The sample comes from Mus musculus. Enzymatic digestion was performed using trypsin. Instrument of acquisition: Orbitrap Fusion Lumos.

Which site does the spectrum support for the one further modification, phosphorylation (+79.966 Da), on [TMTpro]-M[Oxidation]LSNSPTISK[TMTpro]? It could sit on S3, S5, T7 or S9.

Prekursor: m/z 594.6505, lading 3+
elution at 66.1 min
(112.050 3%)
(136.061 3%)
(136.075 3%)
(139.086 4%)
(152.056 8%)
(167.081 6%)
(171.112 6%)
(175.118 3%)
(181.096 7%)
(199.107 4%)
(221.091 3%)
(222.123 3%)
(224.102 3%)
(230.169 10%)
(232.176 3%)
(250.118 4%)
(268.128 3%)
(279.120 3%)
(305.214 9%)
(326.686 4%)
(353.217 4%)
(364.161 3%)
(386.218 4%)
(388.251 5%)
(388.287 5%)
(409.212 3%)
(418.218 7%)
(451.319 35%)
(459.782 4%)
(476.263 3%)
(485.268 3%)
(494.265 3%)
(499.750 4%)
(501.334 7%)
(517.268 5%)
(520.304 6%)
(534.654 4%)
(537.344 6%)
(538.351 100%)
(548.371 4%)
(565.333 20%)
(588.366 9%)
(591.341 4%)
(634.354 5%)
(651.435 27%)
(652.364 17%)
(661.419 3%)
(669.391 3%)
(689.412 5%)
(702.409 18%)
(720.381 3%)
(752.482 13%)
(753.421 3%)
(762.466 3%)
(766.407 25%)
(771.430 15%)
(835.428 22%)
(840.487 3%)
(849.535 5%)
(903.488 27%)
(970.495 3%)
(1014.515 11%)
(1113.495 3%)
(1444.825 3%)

The location is S5: [TMTpro]-M[Oxidation]LSNS[Phospho]PTISK[TMTpro]. Compatible with b3 at 652.364 and b4 at 766.407: S5. Not compatible: S3. The site that agrees with y4 at 752.482 and y5 at 849.535 is S5 and not T7. It is S5, and not S9, that fits y2 at 538.351, y3 at 651.435 and y4 at 752.482.

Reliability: 99%
Matched peaks: internal PT-28 (171.112) | internal PT-18 (181.096) | internal PT (199.107) | cleaved tag (305.214) | y1 (451.319) | y6-98^2+ (459.782) | b2-64 (501.334) | y2 (538.351) | b2 (565.333) | b3-64 (588.366) | b3-18 (634.354) | y3 (651.435) | b3 (652.364) | b4-64 (702.409) | y4 (752.482) | b4 (766.407) | b5-98 (835.428) | y5 (849.535) | b7-18 (1113.495)